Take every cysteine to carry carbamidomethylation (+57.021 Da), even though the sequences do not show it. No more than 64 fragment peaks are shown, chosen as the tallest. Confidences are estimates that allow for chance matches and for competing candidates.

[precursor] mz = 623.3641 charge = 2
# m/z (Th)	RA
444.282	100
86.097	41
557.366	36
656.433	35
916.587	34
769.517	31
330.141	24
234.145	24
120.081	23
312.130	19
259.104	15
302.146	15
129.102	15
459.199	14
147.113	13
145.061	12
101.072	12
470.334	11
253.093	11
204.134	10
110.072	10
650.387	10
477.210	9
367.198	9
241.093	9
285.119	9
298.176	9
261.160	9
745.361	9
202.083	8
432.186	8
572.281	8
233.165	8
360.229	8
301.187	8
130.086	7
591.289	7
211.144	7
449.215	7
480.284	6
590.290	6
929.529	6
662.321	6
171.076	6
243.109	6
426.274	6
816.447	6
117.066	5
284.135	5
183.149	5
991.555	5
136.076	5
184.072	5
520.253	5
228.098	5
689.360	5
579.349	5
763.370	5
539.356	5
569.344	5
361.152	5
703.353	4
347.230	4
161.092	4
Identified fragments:
86.097 → immonium L/I
117.066 → a2+
120.081 → immonium F
129.102 → y1-H2O+
130.086 → y1-NH3+
145.061 → b2+
147.113 → y1+
183.149 → internal-LP-CO
184.072 → b3-H2O+
202.083 → b3+
211.144 → internal-LP
233.165 → internal-FL-CO
234.145 → y2+
241.093 → b4-H2O+
243.109 → internal-GGGA
259.104 → b4+
261.160 → internal-FL
298.176 → internal-PLS
302.146 → a5+
312.130 → b5-H2O+
330.141 → b5+
347.230 → y3+
360.229 → internal-FLV
426.274 → y4-H2O+
444.282 → y4+
449.215 → a6+
459.199 → b6-H2O+
477.210 → b6+
539.356 → y5-H2O+
557.366 → y5+
572.281 → b7-H2O+
590.290 → b7+
656.433 → y6+
689.360 → b8+
769.517 → y7+
916.587 → y8+
Hits: {"SGGGAFLVLPLSK": "almost certain"}
Modifications: none; Elemental formula: C58H96N14O16; Calculated monoisotopic mass: 1244.7129 Da; Share of listed intensity explained: 75%; Bond coverage: 11 of 12; Source protein: Coronin-1B (CORO1B, Q9BR76)

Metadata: The sample derives from Homo sapiens. The sample: run type: fraction series; strain: Hep3B; material: cells; health: hepatocellular carcinoma; method: Q Exactive, data-dependent LC-MS/MS; fraction: fraction 17. Which fragmentation method? HCD.